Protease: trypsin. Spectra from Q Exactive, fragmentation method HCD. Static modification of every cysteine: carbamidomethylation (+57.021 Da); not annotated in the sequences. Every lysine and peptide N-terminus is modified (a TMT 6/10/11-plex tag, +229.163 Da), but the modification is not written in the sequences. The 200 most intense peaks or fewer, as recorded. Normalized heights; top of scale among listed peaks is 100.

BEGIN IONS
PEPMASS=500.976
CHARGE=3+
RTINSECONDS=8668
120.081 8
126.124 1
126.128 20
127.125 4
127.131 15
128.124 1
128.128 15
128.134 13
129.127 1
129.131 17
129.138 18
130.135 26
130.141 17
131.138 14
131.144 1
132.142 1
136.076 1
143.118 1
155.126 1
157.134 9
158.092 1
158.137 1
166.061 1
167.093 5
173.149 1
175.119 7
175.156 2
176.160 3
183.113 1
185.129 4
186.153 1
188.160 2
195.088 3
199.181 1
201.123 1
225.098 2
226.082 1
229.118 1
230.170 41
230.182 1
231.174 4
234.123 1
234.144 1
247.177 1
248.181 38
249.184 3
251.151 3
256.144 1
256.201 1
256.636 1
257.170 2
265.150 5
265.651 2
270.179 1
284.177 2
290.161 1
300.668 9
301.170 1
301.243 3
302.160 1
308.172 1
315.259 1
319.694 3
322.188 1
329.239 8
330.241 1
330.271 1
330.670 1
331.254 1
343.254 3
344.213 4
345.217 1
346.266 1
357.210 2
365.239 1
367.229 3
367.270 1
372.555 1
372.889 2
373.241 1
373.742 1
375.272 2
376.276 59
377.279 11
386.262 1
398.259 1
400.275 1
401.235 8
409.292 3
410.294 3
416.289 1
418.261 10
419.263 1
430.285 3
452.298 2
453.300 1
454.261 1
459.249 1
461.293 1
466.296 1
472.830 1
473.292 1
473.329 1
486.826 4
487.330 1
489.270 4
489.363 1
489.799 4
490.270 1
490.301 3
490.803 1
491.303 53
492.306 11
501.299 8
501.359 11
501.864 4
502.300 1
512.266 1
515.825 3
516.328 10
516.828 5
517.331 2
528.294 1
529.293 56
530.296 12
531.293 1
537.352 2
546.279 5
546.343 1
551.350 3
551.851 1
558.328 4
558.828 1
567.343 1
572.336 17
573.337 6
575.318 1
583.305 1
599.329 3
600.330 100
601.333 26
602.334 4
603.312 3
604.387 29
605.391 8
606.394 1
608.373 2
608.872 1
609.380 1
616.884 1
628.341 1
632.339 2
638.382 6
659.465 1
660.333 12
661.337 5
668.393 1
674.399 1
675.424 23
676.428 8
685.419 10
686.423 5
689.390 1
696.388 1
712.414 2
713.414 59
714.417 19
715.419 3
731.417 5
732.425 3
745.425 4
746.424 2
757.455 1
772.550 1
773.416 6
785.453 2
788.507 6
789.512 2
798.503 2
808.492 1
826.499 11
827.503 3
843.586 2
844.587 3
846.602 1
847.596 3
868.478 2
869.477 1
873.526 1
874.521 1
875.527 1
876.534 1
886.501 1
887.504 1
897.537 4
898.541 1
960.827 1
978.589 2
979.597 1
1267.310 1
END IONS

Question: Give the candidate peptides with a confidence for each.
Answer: NGQALLALDK
Conf.: 99%

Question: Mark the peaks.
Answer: [(126.124, "reporter"), (126.128, "reporter"), (127.125, "reporter"), (127.131, "reporter"), (128.124, "reporter"), (128.128, "reporter"), (128.134, "reporter"), (129.127, "reporter"), (129.131, "reporter"), (129.138, "reporter"), (130.135, "reporter"), (130.141, "reporter"), (131.138, "reporter"), (131.144, "reporter"), (132.142, "reporter 13C"), (157.134, "internal AL-CO"), (158.137, "internal AL-CO 13C"), (185.129, "internal AL"), (201.123, "internal LD-CO"), (229.118, "internal LD"), (230.170, "intact tag"), (231.174, "intact tag 13C"), (344.213, "b1"), (345.217, "b1 13C"), (373.241, "a2"), (376.276, "y1"), (377.279, "y1 13C"), (401.235, "b2"), (473.292, "y2-H2O"), (491.303, "y2"), (492.306, "y2 13C"), (512.266, "b3-NH3"), (529.293, "b3"), (530.296, "b3 13C"), (572.336, "a4"), (573.337, "a4 13C"), (583.305, "b4-NH3"), (600.330, "b4"), (601.333, "b4 13C"), (602.334, "b4 13C2"), (604.387, "y3"), (605.391, "y3 13C"), (606.394, "y3 13C2"), (675.424, "y4"), (676.428, "y4 13C"), (685.419, "a5"), (686.423, "a5 13C"), (696.388, "b5-NH3"), (713.414, "b5"), (714.417, "b5 13C"), (715.419, "b5 13C2"), (788.507, "y5"), (789.512, "y5 13C"), (798.503, "a6"), (808.492, "b6-H2O"), (826.499, "b6"), (827.503, "b6 13C"), (897.537, "b7"), (898.541, "b7 13C")]

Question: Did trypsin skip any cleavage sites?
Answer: No missed sites.

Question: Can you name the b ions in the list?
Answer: b1, b2, b3, b4, b5, b6 and b7.